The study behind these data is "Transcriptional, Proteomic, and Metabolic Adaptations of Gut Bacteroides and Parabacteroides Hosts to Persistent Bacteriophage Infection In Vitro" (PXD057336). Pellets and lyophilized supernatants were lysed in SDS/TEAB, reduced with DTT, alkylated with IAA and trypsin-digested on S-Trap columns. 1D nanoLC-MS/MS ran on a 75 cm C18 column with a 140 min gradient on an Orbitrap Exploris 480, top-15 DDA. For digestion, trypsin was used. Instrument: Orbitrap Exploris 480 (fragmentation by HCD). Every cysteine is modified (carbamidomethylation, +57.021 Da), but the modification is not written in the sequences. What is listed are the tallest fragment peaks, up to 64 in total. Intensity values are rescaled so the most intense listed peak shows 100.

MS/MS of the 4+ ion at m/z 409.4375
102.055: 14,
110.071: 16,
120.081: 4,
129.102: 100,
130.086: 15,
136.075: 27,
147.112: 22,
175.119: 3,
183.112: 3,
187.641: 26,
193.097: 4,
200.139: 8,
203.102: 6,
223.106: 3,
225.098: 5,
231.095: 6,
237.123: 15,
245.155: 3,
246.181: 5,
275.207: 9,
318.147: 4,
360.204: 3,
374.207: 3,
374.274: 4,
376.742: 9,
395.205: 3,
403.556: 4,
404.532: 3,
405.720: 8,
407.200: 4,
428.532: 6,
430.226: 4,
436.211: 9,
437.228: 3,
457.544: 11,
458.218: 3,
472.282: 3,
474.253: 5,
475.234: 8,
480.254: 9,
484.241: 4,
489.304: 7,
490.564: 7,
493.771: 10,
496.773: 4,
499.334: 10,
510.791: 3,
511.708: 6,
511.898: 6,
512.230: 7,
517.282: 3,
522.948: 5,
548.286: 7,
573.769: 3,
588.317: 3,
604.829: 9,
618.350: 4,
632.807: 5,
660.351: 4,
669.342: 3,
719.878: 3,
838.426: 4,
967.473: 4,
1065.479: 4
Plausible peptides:
- TYSHEVEHM[Oxidation]CVVK	99%
Molecular formula: C69H107N19O23S2; Calculated monoisotopic mass: 1633.7229 Da; Explained intensity: 48%; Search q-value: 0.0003; Neutral mass: 1633.721 Da
Peaks accounted for: y1+ 147.112, y2+ 246.181, y9++ 573.769, y10+++ 428.532, y11+++ 457.544, y12+++ 511.898, y1-H2O+ 129.102, y1-NH3+ 130.086, y5-CH4SO+ 588.317, y5-NH3++ 318.147, a2+ 237.123, imm(E) 102.055, imm(H) 110.071, imm(Y) 136.075, y12+++ iso1 512.230